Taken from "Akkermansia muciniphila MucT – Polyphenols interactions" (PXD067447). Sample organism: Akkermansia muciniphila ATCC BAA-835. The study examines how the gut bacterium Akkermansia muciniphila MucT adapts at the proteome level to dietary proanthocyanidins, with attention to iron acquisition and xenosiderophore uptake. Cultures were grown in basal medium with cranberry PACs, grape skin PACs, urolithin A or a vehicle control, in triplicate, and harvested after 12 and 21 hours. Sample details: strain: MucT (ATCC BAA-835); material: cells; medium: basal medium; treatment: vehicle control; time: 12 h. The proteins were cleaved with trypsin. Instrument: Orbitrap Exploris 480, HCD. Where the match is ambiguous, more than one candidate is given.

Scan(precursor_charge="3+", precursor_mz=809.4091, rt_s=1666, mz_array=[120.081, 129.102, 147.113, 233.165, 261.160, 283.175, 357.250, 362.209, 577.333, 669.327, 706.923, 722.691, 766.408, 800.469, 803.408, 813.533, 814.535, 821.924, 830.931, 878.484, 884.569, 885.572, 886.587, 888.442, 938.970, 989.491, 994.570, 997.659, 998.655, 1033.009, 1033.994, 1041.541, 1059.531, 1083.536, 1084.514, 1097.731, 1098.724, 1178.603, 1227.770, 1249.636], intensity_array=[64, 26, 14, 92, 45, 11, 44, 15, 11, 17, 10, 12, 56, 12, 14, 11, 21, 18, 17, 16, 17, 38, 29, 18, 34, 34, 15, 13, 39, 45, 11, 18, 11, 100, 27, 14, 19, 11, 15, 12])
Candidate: FLTSTTDEPGKAHYGMIGYPLK [0.99]
PTMs: none
Elemental formula: C111H168N26O33S
Precursor error: +2.8 ppm
Share of listed intensity explained: 69%
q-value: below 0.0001
Organism: Akkermansia muciniphila
Neutral mass: 2425.205 Da
Stretches of unproven order: F1-L2, P9-K11, G15-I17, G18-Y19, P20-L21
Ions assigned:
1083.536 → y20++
233.165 → a2
120.081 → immonium F
766.408 → y14++
261.160 → b2
1033.009 → y19++
357.250 → y3
938.970 → y17++
989.491 → y18++
129.102 → y1-H2O
1041.541 → y9
821.924 → y15-H2O++
888.442 → y16++
830.931 → y15++
878.484 → y8
362.209 → b3
147.113 → y1
803.408 → precursor-H2O+++
722.691 → y20+++
1249.636 → y11
577.333 → y5
1178.603 → y10
283.175 → internal PGK